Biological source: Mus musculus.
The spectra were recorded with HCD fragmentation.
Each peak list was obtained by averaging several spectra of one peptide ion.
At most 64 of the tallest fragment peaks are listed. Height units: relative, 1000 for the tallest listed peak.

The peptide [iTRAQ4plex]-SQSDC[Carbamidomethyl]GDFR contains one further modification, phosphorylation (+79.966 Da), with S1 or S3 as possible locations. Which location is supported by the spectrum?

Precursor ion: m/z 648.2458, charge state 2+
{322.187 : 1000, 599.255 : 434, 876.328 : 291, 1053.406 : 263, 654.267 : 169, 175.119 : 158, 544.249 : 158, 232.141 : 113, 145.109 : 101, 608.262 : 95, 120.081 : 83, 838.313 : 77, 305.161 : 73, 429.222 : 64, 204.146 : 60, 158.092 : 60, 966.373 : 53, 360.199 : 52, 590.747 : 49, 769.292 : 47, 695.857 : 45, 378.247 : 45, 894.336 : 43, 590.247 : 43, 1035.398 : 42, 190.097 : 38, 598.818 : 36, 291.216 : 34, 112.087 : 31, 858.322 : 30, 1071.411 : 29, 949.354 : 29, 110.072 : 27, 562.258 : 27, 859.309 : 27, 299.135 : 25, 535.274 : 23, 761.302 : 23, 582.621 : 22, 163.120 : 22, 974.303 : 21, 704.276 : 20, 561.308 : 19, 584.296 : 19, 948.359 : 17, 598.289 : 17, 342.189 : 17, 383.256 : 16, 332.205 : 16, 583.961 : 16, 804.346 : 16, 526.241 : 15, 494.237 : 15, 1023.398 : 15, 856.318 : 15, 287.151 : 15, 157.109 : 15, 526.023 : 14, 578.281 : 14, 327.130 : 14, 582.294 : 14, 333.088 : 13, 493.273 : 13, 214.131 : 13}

For b1 at 232.141 and b2 at 360.199, S3 gives a match and placement on S1 gives none. The site is S3: [iTRAQ4plex]-SQS[Phospho]DC[Carbamidomethyl]GDFR.

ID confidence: confident
Peak labels: {"y1": 175.119, "y2": 322.187, "y4": 494.237, "y5": 654.267, "y6": 769.292, "b1": 232.141, "b2": 360.199, "b7": 974.303, "y1-H2O": 157.109, "y1-NH3": 158.092, "y2-NH3": 305.161, "y7-H3PO4": 838.313, "y8-H3PO4": 966.373, "b2-H2O": 342.189, "b3-H3PO4": 429.222, "b4-H3PO4": 544.249, "b5-H3PO4": 704.276, "b6-H3PO4": 761.302, "b7-H3PO4": 876.328, "b8-H3PO4": 1023.398, "a1": 204.146, "a2": 332.205, "parent-H3PO4^2": 599.255, "int. DC[Carbamidomethyl]G": 333.088, "imm R-NH3": 112.087, "imm F": 120.081, "tag ion": 145.109}